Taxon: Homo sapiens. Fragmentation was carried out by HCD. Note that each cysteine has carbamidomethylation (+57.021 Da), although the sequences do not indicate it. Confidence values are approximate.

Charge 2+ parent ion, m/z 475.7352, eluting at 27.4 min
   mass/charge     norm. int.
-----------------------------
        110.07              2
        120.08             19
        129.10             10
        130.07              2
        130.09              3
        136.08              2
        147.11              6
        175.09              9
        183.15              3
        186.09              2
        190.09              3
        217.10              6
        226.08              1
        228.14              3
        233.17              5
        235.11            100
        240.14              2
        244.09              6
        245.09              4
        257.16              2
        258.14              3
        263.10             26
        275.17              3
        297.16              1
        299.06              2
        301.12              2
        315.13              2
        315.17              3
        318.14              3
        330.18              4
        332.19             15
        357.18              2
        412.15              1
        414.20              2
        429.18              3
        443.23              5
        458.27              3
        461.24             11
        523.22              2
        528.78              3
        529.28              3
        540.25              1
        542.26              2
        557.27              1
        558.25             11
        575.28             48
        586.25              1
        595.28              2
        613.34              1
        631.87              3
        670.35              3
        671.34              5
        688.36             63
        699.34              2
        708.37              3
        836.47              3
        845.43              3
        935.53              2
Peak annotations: 147.11 y1, 275.17 y2, 332.19 y3, 461.24 y4, 575.28 y5, 688.36 y6, 263.10 b2, 129.10 y1-H2O, 130.09 y1-NH3, 257.16 y2-H2O, 258.14 y2-NH3, 315.17 y3-NH3, 443.23 y4-H2O, 557.27 y5-H2O, 558.25 y5-NH3, 670.35 y6-H2O, 671.34 y6-NH3, 245.09 b2-H2O, 235.11 a2, 186.09 internal GQ, 226.08 internal NE-H2O, 228.14 internal LN, 244.09 internal NE, 301.12 internal NEG, 315.13 internal EGQ, 357.18 internal LNE, 414.20 internal LNEG, 429.18 internal NEGQ, 120.08 Imm-F
Match: DFLNEGQK
Chance of being right: 50%
Competing matches: DFINEGQK, 50%
The sequence fits with Ile and with Leu.
Neutral mass: 949.456 Da
Apparently also in the isolation window: KKHFVAQKVKLFRASD (4+), giving 595.28 y5, 708.37 y6, 836.47 y7, 935.53 y8